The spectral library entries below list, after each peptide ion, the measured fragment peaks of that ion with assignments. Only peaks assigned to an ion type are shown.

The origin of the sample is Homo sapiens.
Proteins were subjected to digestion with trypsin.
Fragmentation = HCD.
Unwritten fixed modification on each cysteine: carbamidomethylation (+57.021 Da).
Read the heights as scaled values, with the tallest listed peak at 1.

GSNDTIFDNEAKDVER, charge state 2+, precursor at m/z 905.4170
1. 120.081:0.014 (Imm-F)
2. 175.119:0.144 (y1)
3. 230.077:0.074 (internal-ND)
4. 259.103:0.024 (b3)
5. 304.161:0.090 (y2)
6. 313.113:0.032 (internal-NDT-H2O)
7. 317.108:0.038 (internal-SND)
8. 331.123:0.043 (internal-NDT)
9. 356.119:0.042 (b4-H2O)
10. 357.103:0.026 (b4-NH3)
11. 374.130:0.172 (b4)
12. 403.229:0.267 (y3)
13. 430.157:0.040 (internal-DNEA)
14. 457.167:0.150 (b5-H2O)
15. 458.152:0.075 (b5-NH3)
16. 475.178:0.243 (b5)
17. 518.257:0.209 (y4)
18. 560.270:0.042 (a6)
19. 570.251:0.157 (b6-H2O)
20. 588.262:0.102 (b6)
21. 611.789:0.095 (y10++)
22. 646.352:0.108 (y5)
23. 668.330:0.098 (y11++)
24. 717.394:0.187 (y6)
25. 718.855:0.149 (y12++)
26. 719.356:0.157 (y12++ M+1)
27. 776.371:0.057 (y13++)
28. 833.386:0.067 (y14++)
29. 846.433:0.072 (y7)
30. 896.408:0.133 (precursor-H2O++)
31. 896.909:0.217 (precursor-NH3++)
32. 943.454:0.050 (y8-NH3)
33. 960.474:0.374 (y8)
34. 1057.500:0.027 (y9-H2O)
35. 1058.474:0.073 (y9-NH3)
36. 1075.500:0.421 (y9)
37. 1204.562:0.040 (y10-H2O)
38. 1205.550:0.102 (y10-NH3)
39. 1222.568:1.000 (y10)
40. 1318.636:0.023 (y11-NH3)
41. 1335.650:0.232 (y11)
42. 1407.593:0.042 (b13)
43. 1436.688:0.069 (y12)
44. 1551.735:0.031 (y13)
Confidence in the match: 99%

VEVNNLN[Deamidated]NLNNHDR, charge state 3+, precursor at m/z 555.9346
1. 175.118:0.174 (y1)
2. 200.138:0.099 (internal-NL-CO)
3. 201.123:0.887 (a2)
4. 211.107:0.059 (b2-H2O)
5. 214.118:0.182 (internal-VN)
6. 228.134:0.052 (internal-NL)
7. 229.093:0.265 (internal-NN)
8. 229.118:0.964 (b2)
9. 230.077:0.066 (internal-N[Deamidated]N)
10. 290.144:0.110 (y2)
11. 325.149:0.083 (internal-EVN-H2O)
12. 328.158:0.176 (internal-VNN)
13. 343.162:0.062 (internal-EVN)
14. 384.690:0.062 (y6++)
15. 427.204:0.126 (y3)
16. 433.199:0.043 (y7-NH3++)
17. 441.711:0.158 (y7++)
18. 457.202:0.055 (internal-EVNN)
19. 490.710:0.087 (y8-NH3++)
20. 499.224:0.378 (y8++)
21. 539.246:0.064 (b5-NH3)
22. 541.245:0.161 (y4)
23. 546.760:0.046 (y9-H2O++)
24. 547.258:0.057 (y9-NH3++)
25. 604.273:0.086 (y10-NH3++)
26. 612.787:0.255 (y10++)
27. 638.267:0.064 (y5-NH3)
28. 655.288:0.394 (y5)
29. 661.295:0.186 (y11-NH3++)
30. 669.807:0.319 (y11++)
31. 710.829:0.155 (y12-NH3++)
32. 719.341:0.251 (y12++)
33. 768.372:0.225 (y6)
34. 774.865:0.048 (y13-H2O++)
35. 775.351:0.051 (y13-NH3++)
36. 783.859:0.077 (y13++)
37. 865.391:0.066 (y7-NH3)
38. 882.415:0.354 (y7)
39. 979.433:0.047 (y8-H2O)
40. 980.415:0.128 (y8-NH3)
41. 997.441:1.000 (y8)
42. 1110.525:0.172 (y9)
43. 1224.567:0.065 (y10)
Confidence in the match: 99%